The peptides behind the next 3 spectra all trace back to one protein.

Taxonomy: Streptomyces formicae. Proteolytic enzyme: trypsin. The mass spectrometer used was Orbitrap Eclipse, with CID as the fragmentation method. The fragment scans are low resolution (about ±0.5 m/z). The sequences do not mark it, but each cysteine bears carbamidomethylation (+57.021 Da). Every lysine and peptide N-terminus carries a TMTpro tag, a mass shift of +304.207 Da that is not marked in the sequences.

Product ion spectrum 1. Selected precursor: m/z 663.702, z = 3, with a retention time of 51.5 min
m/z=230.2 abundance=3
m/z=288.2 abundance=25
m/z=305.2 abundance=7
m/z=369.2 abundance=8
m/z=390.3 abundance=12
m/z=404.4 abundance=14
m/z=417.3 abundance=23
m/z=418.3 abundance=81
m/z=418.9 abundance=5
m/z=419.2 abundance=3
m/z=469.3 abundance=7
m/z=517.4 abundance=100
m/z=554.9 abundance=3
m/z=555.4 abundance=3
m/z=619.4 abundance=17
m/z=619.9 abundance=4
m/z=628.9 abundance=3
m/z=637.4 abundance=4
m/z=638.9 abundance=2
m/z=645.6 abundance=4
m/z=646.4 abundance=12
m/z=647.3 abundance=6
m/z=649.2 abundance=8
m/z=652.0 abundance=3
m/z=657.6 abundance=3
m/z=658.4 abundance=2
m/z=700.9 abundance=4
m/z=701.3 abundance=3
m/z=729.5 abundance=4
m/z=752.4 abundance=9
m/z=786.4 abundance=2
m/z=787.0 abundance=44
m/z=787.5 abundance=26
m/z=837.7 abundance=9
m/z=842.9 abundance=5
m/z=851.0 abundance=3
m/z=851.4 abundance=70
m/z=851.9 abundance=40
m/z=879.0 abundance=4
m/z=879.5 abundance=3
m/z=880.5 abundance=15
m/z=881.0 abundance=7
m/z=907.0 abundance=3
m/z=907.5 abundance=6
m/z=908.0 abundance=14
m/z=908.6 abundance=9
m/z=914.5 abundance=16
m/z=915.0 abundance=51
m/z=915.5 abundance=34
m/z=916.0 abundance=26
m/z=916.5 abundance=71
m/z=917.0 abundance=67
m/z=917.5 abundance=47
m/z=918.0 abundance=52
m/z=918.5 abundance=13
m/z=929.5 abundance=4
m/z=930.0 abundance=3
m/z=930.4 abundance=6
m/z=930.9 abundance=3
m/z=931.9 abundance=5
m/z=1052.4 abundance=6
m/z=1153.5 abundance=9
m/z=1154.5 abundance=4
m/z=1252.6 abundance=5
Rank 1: KVTGNEYGDEIR
Confidence: 99%
Matched peaks:
288.2	y_2
417.3	y_3
418.9	b_2^2
554.9	b_5^2
619.4	b_6^2
700.9	b_7^2
729.5	b_8^2
752.4	y_6
787.0	b_9^2
851.4	b_10^2
908.0	b_11^2
1052.4	y_9
1153.5	y_10
1154.5	y_10 isotope
1252.6	y_11

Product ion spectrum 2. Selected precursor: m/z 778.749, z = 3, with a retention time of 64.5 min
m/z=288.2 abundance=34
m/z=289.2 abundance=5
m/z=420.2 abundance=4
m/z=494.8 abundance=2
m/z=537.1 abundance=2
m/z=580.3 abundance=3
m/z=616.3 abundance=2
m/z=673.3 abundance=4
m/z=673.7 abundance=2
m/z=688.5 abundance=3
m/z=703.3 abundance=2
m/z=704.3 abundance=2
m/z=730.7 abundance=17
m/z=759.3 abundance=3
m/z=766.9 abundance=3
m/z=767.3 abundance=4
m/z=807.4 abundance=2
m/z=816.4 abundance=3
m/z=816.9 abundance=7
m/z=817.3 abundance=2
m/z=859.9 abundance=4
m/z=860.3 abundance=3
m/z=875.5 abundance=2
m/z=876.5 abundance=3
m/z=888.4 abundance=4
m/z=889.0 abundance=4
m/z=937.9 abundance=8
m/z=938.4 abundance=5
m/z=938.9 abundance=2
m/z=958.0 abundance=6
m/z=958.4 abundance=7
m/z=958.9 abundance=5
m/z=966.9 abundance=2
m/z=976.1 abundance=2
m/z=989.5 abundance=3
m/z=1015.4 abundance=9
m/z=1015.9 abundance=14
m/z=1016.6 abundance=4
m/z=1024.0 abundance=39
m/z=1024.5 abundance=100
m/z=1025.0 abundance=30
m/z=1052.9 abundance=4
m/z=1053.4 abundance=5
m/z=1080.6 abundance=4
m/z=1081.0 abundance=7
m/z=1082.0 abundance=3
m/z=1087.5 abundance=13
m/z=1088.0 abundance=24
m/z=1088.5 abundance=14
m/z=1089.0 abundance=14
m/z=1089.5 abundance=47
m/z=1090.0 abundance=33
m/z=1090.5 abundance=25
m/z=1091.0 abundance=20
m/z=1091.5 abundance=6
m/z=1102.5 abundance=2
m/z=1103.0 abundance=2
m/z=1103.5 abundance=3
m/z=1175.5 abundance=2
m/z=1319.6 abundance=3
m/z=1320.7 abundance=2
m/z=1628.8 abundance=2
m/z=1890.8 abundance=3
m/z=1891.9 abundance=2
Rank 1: DKYGSWNTASGVGDLR
Confidence: 99%
Matched peaks:
288.2	y_2
420.2	b_1
616.3	y_6
703.3	y_7
730.7	b_7^2
816.4	b_9^2
859.9	b_10^2
875.5	y_9
888.4	b_11^2
937.9	b_12^2
966.9	b_13^2
989.5	y_10
1015.9	b_3 or b_14-17^2
1024.5	b_14^2
1080.6	b_15^2
1175.5	y_11
1319.6	y_13
1320.7	y_13 isotope

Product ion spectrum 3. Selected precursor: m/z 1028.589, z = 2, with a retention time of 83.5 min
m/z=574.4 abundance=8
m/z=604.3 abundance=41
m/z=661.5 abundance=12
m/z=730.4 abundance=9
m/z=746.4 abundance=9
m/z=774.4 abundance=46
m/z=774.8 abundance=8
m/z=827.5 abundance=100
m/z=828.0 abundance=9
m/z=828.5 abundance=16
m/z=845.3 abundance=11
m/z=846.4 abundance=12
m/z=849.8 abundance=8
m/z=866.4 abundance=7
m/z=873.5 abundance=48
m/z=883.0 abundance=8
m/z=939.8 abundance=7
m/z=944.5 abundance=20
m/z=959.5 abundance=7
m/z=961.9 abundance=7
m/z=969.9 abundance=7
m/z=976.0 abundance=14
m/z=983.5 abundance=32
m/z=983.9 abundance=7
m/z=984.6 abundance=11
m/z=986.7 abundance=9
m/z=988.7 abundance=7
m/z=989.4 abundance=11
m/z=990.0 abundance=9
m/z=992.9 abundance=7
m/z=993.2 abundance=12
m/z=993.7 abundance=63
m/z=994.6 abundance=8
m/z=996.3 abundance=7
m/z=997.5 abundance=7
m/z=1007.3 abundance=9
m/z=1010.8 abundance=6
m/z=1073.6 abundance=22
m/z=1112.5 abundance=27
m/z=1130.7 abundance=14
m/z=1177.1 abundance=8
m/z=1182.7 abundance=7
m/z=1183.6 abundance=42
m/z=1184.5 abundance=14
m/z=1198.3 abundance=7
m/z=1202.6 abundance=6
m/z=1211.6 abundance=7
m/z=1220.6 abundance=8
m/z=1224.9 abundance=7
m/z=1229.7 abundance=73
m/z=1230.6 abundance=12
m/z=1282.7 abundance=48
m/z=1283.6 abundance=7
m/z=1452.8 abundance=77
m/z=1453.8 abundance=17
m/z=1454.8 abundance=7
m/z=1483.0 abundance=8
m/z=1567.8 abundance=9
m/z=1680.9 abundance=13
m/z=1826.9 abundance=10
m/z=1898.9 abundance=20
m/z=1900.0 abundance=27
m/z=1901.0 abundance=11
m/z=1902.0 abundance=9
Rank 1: ALDGIVAEGVPGVTAQVR
Confidence: 99%
Matched peaks:
574.4	y_5
604.3	b_3
730.4	y_7
746.4	a_5
774.4	b_5
827.5	y_8
873.5	b_6
944.5	b_7
983.5	y_10
1073.6	b_8
1112.5	y_11
1130.7	b_9
1183.6	y_12
1184.5	y_12 isotope
1211.6	b_10-18
1229.7	b_10
1230.6	b_10 isotope
1282.7	y_13
1283.6	y_13 isotope
1452.8	y_15
1453.8	y_15 isotope
1567.8	y_16
1680.9	y_17

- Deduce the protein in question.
  D-alanyl-D-alanine carboxypeptidase (KY5_2767c, A0A291Q8H2).

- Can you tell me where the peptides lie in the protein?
  ALDGIVAEGVPGVTAQVR (42-59), DKYGSWNTASGVGDLR (60-75), KVTGNEYGDEIR (209-220).

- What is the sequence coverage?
  46 of 380 amino acid residues (12%).